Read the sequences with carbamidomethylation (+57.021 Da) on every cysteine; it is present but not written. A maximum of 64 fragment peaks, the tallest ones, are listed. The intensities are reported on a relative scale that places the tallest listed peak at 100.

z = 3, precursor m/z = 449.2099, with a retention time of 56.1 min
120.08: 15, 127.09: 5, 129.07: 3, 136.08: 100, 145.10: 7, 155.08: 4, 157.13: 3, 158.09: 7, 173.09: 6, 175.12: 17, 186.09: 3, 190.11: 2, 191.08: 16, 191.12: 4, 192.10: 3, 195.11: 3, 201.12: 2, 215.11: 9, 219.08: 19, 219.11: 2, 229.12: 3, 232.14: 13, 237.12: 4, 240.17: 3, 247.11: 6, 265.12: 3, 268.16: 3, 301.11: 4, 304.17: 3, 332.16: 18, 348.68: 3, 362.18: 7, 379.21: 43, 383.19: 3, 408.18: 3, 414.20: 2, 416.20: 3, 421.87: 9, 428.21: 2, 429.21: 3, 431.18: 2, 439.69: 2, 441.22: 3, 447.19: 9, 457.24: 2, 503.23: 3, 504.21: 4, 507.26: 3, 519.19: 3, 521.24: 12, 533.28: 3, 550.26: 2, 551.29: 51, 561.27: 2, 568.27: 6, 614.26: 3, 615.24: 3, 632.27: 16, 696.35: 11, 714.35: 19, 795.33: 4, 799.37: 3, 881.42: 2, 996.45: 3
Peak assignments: 175.12: y1+ +R, 232.14: y2+ +G, 379.21: y3+ +F, 190.11: y3++, 551.29: y5+ +TA, 714.35: y6+ +Y, 219.08: b2+ +M(+15.99)A, 332.16: b3+ +L, 447.19: b4+ +D, 504.21: b5+ +G, 632.27: b6+ +Q, 795.33: b7+ +Y, 158.09: y1-NH3+, 215.11: y2-NH3+, 362.18: y3-NH3+, 533.28: y5-H2O+, 696.35: y6-H2O+, 348.68: y6-H2O++, 881.42: y8-H2O+, 441.22: y8-H2O++, 996.45: y9-H2O+, 155.08: b2-CH4SO+, 268.16: b3-CH4SO+, 383.19: b4-CH4SO+, 568.27: b6-CH4SO+, 614.26: b6-H2O+, 615.24: b6-NH3+, 191.08: a2+, 304.17: a3+, 145.10: int TA-CO, 173.09: int TA, 186.09: int GQ, 191.12: int AF-CO, 201.12: int LD-CO, 219.11: int AF, 229.12: int LD, 237.12: int YT-CO, 247.11: int YT-H2O, 265.12: int YT, 301.11: int DGQ, 414.20: int LDGQ, 120.08: Imm-F, 136.08: Imm-Y
Matches:
1) M(+15.99)ALDGQYTAFGR: 0.99
Elemental formula: C58H88N16O19S; Calculated monoisotopic mass: 1344.6132 Da; Intensity explained: 86%; Bonds covered: 9 of 11; Protein match: dolichyl-phosphooligosaccharide-protein glycotransferase (NVIE_025270, A0A060HUN4); Residues: 867-878; Observed mass: 1344.608 Da; Residues whose order the peaks leave open: M1-A2, T8-A9

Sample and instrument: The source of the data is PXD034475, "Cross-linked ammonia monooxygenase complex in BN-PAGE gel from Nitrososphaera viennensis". The analysed material came from Nitrososphaera viennensis EN76. Sample conditions: strain: EN76; material: membrane protein complex (ammonia monooxygenase band); treatment: DSSO cross-linking; medium: freshwater medium with ammonium chloride and pyruvate, continuous culture; extract: DDM membrane extract, BN-PAGE band 7. The peptides come from proteins digested with trypsin. Spectra were recorded on Q Exactive HF using HCD fragmentation.